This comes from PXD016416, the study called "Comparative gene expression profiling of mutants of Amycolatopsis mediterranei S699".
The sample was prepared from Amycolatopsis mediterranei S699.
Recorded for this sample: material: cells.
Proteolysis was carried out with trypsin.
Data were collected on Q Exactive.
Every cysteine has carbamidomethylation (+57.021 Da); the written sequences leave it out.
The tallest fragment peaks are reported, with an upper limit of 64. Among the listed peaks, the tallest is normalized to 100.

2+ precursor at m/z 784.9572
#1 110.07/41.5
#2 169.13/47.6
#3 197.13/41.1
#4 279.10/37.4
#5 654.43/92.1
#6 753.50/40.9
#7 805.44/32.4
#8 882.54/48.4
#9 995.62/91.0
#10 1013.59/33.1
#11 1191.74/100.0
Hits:
- YDVPVIEVVLPAVR, 90%
Error: +1.6 ppm
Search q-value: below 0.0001
Protein: Glutamate racemase (murI, A0A9R0P509)
Position in protein: 92-105
Species: Amycolatopsis mediterranei
Order not shown by the fragments: Y1-D2, P4-V5, V9-R14
Peak annotations: 1191.74 (y11) | 654.43 (y6) | 995.62 (y9) | 882.54 (y8) | 169.13 (int. VP-CO) | 197.13 (int. VP) | 753.50 (y7) | 279.10 (b2)